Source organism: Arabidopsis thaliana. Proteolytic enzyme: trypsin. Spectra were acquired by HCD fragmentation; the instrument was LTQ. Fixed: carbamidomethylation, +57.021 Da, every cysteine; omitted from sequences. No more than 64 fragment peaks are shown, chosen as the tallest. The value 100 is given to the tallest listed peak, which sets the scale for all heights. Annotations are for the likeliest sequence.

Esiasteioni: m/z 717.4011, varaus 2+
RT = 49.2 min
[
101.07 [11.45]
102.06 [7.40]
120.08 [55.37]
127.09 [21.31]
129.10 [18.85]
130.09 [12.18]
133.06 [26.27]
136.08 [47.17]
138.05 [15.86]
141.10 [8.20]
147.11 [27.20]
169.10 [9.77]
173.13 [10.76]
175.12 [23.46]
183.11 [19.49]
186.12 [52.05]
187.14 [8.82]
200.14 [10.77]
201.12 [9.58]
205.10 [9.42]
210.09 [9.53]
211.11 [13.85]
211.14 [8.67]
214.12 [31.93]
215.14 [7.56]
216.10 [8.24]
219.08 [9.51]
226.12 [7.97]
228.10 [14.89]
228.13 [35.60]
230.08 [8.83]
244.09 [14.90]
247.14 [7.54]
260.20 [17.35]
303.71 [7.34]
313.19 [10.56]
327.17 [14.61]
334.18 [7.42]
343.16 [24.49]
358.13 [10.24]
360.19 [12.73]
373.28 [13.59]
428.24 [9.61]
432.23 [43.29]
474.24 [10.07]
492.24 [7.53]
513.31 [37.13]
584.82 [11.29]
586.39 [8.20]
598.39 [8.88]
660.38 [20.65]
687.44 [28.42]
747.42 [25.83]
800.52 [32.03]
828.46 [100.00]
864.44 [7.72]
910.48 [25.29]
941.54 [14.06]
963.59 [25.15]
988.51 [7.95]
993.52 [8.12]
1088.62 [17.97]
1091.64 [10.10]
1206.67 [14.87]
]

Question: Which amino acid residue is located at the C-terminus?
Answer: Lysine (K).

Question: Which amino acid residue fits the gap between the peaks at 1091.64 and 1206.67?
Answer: Observed 115.03, residue mass 115.03, matched to aspartate (D).

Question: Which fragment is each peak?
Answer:
- 147.11: y1+
- 260.20: y2+
- 373.28: y3+
- 586.39: y5+
- 687.44: y6+
- 800.52: y7+
- 963.59: y8+
- 1091.64: y9+
- 1206.67: y10+
- 228.13: b2+
- 343.16: b3+
- 129.10: y1-H2O+
- 130.09: y1-NH3+
- 211.11: b2-NH3+
- 200.14: a2+
- 358.13: int NDQ
- 492.24: int YLTN
- 101.07: immonium Q
- 136.08: immonium Y

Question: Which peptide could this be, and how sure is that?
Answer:
* LNDQYLTNVLLK, 0.99

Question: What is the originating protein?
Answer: Protein argonaute 9 (AGO9, Q84VQ0), residues 587 to 598; it is shared, with other genes numbering 3.

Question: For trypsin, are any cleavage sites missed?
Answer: Count: 0.